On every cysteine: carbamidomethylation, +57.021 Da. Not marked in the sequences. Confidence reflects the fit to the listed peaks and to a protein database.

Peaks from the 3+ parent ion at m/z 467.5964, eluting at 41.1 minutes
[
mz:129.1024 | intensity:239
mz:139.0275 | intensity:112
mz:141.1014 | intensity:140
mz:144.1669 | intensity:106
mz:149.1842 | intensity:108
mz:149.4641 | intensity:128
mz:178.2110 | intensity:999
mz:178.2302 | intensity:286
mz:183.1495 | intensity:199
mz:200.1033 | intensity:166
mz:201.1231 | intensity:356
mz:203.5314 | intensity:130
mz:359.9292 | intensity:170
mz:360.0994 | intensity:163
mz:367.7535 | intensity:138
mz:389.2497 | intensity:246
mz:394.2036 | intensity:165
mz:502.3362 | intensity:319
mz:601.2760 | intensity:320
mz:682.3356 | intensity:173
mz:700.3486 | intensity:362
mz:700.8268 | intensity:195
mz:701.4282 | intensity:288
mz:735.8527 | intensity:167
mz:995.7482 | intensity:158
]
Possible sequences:
1) LKDDEVAQLK(+114.04)K: fairly high, 90%
Calculated mass: 1399.7671 Da
Intensity explained: 33%
Bonds covered: 4 of 10
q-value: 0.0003
Neutral mass: 1399.767 Da
Explained peaks: y1-H2O at 129.1024; y2 at 389.2497; y3 at 502.3362; b5 at 601.2760; b6-H2O at 682.3356; b6 at 700.3486; y5 at 701.4282

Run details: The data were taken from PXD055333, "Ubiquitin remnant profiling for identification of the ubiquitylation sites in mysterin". Taxonomy: Homo sapiens. Sample conditions: strain: HEK293T; material: cells; genotype: mysterin RING finger and RZ finger mutant (H4014N/H4509A) overexpression; extract: K-ε-GG ubiquitin remnant peptide enrichment. Enzyme: trypsin. Instrument: Orbitrap Fusion Lumos, HCD.